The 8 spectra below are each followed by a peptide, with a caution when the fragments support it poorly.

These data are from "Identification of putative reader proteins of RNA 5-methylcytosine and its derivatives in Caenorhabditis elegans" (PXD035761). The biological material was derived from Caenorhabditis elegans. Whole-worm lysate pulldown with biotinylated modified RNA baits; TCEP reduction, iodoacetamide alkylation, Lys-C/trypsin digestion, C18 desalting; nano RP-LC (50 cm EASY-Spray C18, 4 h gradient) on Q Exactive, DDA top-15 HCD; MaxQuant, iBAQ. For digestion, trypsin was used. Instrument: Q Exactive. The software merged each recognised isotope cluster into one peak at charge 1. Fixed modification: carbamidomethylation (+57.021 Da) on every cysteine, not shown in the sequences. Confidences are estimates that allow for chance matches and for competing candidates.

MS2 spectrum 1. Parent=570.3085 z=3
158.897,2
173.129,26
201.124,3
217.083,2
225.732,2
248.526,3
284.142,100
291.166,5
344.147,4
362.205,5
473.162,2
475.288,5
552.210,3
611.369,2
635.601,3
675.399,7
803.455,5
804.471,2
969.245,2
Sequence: SLSEVNYLQSILASGK (0.90)
Marked peaks: {"a2": 173.129, "b2": 201.124, "y3": 291.166, "y4": 362.205, "y5": 475.288, "y7": 675.399, "y8": 803.455}

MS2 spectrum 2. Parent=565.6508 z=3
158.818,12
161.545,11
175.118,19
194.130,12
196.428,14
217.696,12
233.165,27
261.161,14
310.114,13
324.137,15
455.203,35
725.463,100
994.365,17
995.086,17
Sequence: IFTWGDHLPNIILR (0.60)
Marked peaks: {"y1": 175.118, "a2": 233.165, "b2": 261.161, "int GDH": 310.114, "y6": 725.463}

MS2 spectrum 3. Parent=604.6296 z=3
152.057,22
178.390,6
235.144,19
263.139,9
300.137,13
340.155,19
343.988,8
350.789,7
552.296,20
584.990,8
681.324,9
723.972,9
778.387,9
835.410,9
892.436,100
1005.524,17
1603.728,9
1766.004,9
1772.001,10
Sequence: VYTSNNQLGGPEVMFR (0.90)
Marked peaks: {"a2": 235.144, "b2": 263.139, "y4": 552.296, "y12 2+": 681.324, "y6": 778.387, "y7": 835.410, "y8": 892.436, "y9": 1005.524}

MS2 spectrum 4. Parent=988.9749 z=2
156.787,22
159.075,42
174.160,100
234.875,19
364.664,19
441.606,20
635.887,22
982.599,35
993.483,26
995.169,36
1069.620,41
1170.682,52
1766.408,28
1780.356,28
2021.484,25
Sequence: SAEDDSAMTSEEPILLLR (0.60)
Marked peaks: {"b2": 159.075, "y8": 982.599, "y9": 1069.620, "y10": 1170.682}

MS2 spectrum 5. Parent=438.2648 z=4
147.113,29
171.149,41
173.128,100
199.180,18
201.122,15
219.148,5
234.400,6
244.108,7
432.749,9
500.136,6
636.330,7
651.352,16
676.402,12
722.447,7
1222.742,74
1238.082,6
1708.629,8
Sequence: TVVVEPHRLGGVFIVK (0.90)
Marked peaks: {"y1": 147.113, "a2": 173.128, "b2": 201.122, "y12 2+": 676.402, "y11": 1222.742}

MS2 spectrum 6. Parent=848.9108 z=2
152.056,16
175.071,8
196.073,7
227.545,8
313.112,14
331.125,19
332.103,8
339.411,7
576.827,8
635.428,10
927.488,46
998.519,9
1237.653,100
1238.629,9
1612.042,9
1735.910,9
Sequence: [+42.0106]-SSDQPAAAPHLTGTSSK (0.90)
Marked peaks: {"int SS": 175.071, "int SDQ-H2O": 313.112, "int SDQ": 331.125, "b3": 332.103, "y9": 927.488, "y10": 998.519, "y13": 1237.653}

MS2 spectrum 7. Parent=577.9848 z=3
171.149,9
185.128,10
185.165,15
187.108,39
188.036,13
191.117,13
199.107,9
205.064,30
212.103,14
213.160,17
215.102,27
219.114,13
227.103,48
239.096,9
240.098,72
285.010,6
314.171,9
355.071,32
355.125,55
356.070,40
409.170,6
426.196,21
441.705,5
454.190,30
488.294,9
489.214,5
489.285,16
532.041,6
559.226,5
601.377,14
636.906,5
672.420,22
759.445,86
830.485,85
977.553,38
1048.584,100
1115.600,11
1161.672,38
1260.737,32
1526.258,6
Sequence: EQDVVIAFASALNARK (0.99)
Marked peaks: {"int IA": 185.128, "int VI-CO": 185.165, "int DV-CO": 187.108, "int AF-CO": 191.117, "int VI": 213.160, "int DV": 215.102, "int AF": 219.114, "b2-H2O": 240.098, "int DVV": 314.171, "b3-H2O": 355.125, "b4-H2O": 454.190, "y4": 488.294, "y9 2+": 489.285, "y5": 601.377, "y6": 672.420, "y7": 759.445, "y8": 830.485, "y9": 977.553, "y10": 1048.584, "y11": 1161.672, "y12": 1260.737}

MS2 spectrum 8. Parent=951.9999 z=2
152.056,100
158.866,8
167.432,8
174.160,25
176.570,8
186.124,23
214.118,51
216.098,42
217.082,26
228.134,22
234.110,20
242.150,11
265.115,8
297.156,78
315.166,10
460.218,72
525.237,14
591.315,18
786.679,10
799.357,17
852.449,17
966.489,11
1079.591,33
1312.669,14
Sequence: NVTYLPGNQQTLLNLQS (0.90)
Marked peaks: {"a2": 186.124, "b2": 214.118, "y2-H2O": 216.098, "y2-NH3": 217.082, "int LN": 228.134, "y2": 234.110, "int LQ": 242.150, "b3-H2O": 297.156, "b3": 315.166, "b4-H2O": 460.218, "int PGNQQ": 525.237, "b5": 591.315, "y12": 1312.669}